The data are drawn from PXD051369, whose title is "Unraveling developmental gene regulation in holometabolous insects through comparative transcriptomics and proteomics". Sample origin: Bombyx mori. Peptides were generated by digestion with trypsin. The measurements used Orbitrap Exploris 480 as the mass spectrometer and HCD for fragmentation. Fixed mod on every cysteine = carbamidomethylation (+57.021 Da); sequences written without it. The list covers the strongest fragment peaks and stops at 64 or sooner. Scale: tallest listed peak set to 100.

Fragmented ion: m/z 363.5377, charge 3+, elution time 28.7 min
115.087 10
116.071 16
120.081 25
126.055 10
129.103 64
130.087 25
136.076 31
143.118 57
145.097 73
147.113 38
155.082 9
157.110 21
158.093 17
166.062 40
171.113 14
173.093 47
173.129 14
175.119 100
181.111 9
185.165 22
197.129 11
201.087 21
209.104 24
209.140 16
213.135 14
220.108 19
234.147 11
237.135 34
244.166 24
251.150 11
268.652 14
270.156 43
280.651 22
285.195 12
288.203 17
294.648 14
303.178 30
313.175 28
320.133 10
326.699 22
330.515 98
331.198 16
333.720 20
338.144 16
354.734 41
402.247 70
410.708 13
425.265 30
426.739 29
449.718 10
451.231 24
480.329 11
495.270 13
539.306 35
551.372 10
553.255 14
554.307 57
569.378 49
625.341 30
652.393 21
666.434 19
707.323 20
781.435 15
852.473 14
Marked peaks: y1+ +R (175.12), y2+ +Q (303.18), y3+ +V (402.25), y4+ +H (539.31), y4++ (270.16), y5+ +L (652.39), y5++ (326.70), y6+ +E (781.44), y7+ +A (852.47), y7++ (426.74), y8++ +H (495.27), y8+++ (330.52), b2+ +VH (237.14), y1-H2O+ (157.11), y1-NH3+ (158.09), a2+ (209.14), HAEL internal (451.23)
Shortlist:
#1 VHAELHVQR, probability 0.99
Modifications: none | Formula: C47H77N17O13 | Calculated monoisotopic mass: 1087.5887 Da | Precursor error: +2.4 ppm | Cleavages seen: 8 of 8 | Precursor neutral mass: 1087.591 Da